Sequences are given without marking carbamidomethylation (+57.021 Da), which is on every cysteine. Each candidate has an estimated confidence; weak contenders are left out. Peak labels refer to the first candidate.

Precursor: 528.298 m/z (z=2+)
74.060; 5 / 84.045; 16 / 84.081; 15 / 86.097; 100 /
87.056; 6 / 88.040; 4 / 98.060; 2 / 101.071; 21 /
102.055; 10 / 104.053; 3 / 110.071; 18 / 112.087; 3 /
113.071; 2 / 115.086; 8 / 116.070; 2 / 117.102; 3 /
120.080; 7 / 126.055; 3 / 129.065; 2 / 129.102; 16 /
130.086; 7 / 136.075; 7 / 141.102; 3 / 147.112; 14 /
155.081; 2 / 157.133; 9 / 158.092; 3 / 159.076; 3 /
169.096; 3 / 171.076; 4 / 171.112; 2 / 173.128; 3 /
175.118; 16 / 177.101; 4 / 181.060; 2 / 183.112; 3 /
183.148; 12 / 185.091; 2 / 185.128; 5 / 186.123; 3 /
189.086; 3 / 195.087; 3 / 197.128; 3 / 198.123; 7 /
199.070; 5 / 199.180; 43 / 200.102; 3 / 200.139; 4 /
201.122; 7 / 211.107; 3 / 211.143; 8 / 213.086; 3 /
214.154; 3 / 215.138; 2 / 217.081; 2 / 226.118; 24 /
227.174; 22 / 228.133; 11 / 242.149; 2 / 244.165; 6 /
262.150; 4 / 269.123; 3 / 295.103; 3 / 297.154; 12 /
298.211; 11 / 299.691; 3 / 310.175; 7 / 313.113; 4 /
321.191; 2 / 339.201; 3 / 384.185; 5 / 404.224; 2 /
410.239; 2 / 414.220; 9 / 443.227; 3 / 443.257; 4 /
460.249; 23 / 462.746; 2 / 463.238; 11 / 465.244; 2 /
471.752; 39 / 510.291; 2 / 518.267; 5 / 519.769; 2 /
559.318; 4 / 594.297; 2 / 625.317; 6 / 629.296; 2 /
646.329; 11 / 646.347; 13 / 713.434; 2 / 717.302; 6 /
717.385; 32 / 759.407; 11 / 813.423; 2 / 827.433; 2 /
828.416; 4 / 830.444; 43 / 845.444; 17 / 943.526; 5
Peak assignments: immonium T (74.060) | immonium Q-NH3 (84.045) | immonium L/I (86.097) | immonium Q (101.071) | immonium R-NH3 (112.087) | y1-NH3 (158.092) | y1 (175.118) | a2 (183.148) | b2 (211.143) | y2 (262.150) | internal-PQA (297.154) | b3-H2O (321.191) | b3 (339.201) | internal-PQAS (384.185) | b4 (410.239) | y8-H2O 2+ (414.220) | y4-NH3 (443.227) | y4 (460.249) | y9-H2O 2+ (462.746) | y9-NH3 2+ (463.238) | y9 2+ (471.752) | y5 (559.318) | y6 (646.347) | y7 (717.385) | y8-H2O (827.433) | y8-NH3 (828.416) | y8 (845.444)
ID: LPQASVPTSR
Posterior probability: 0.99
PTMs: none; Monoisotopic mass: 1054.5771 Da; Bonds covered: 8 of 9; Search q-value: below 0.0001; Source protein: VPS37B subunit of ESCRT-I b (VPS37B, A0A671W6T6); Position in protein: 167-176; Protein's organism: Sparus aurata; Neutral mass: 1054.581 Da; Order taken from the database: P7-T8

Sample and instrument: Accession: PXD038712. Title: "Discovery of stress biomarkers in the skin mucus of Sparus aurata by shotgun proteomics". The sample under study is from Sparus aurata. The digest was prepared with trypsin. Spectra from Q Exactive.